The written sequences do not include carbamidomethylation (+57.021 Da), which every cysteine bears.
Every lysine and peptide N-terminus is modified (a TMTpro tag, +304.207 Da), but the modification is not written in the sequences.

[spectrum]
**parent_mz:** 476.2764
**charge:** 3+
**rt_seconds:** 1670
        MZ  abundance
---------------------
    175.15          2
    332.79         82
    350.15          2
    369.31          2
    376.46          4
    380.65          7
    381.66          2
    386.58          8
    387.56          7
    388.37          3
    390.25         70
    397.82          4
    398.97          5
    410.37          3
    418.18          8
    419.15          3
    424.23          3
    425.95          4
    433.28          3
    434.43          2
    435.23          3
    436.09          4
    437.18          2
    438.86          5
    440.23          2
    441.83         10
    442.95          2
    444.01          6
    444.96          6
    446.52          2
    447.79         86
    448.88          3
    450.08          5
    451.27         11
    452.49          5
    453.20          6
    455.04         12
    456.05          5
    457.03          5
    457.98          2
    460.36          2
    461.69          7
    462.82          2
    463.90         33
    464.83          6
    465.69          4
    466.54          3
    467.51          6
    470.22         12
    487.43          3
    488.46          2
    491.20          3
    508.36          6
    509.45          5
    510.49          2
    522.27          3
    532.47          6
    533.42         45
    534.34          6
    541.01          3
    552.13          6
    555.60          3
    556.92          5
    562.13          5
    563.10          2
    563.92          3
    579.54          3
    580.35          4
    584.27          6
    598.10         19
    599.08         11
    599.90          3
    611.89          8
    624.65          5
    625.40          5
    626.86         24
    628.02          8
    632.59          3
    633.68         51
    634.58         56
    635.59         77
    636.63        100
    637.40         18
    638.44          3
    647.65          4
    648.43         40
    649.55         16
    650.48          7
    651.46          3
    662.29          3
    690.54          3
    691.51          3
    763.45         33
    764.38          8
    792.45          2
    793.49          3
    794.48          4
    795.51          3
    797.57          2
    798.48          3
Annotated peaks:
* 175.15 = y1+
* 332.79 = y3++
* 390.25 = y4++ or a1+
* 447.79 = y5++
* 533.42 = b2+
* 534.34 = b2+ isotope
* 626.86 = b6++
* 648.43 = b3+
* 649.55 = b3+ isotope
* 763.45 = b4+
* 764.38 = b4+ isotope
Best hit: IDDDKGR
Reliability: 0.95
Chemical formula: C48[13C]14H105N13[15N]4O20
Theoretical neutral mass: 1425.8073 Da
Precursor mass error: +0.1 ppm
Intensity explained: 37%
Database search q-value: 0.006
Organism: Homo sapiens
Measured neutral mass: 1425.807 Da
Residues the ladder does not order: I1-D2, K5-G6

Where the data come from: The sample under study is from Homo sapiens. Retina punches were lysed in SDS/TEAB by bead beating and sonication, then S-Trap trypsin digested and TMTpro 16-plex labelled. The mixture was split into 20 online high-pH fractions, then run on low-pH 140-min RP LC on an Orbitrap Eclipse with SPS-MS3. The sample: material: retina (macular punch inferior to fovea); mixed in multiplex: post-mortem interval 12 h and 18 h, 7 donors; fraction: high pH fraction 22% acetonitrile. Proteins were proteolysed with trypsin. Instrument = Orbitrap Eclipse; fragmentation = CID. Fragments were measured at unit resolution, so match them within 0.5 m/z.